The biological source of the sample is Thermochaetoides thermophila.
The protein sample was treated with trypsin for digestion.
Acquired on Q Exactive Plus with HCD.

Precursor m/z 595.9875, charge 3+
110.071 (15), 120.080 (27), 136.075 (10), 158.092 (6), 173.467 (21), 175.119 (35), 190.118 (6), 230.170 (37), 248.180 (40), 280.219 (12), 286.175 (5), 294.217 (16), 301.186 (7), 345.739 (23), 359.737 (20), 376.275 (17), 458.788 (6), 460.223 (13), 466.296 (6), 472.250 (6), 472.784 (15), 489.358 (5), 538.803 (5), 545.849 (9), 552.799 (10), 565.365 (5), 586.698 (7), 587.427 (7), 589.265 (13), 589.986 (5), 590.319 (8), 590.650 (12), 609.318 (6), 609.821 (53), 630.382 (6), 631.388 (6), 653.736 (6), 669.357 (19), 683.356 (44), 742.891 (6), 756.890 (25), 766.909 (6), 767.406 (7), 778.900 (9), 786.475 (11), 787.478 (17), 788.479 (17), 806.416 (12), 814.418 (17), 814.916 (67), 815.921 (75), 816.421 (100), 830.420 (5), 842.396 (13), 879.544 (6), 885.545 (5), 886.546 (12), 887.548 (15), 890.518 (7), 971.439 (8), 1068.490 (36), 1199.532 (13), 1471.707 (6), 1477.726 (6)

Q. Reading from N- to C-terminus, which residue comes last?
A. Arginine (R).

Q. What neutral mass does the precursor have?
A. Take the m/z, subtract 1.00728, multiply what remains by 3, and you get 1784.941 Da.

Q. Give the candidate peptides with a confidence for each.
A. [TMT6plex]-K[TMT6plex]MPEC[Carbamidomethyl]NFFVR (very strong)

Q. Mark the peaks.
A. {"b6²⁺": 609.821, "b7²⁺": 683.356, "cleaved tag": 230.170, "y8": 1068.490, "y1": 175.119, "Imm-F": 120.080, "b8²⁺": 756.890, "b2²⁺": 359.737, "b1²⁺": 294.217, "b4²⁺": 472.784, "y6": 842.396, "y9": 1199.532, "b9²⁺": 806.416, "prec-NH3³⁺ M+1": 590.650, "b5²⁺": 552.799, "prec-NH3³⁺": 590.319, "y7": 971.439, "b1": 587.427, "y1-NH3": 158.092, "prec-H2O³⁺": 589.986}

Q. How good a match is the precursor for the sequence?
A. Taking 595.9897 as the calculated m/z, the error equals -3.6 ppm.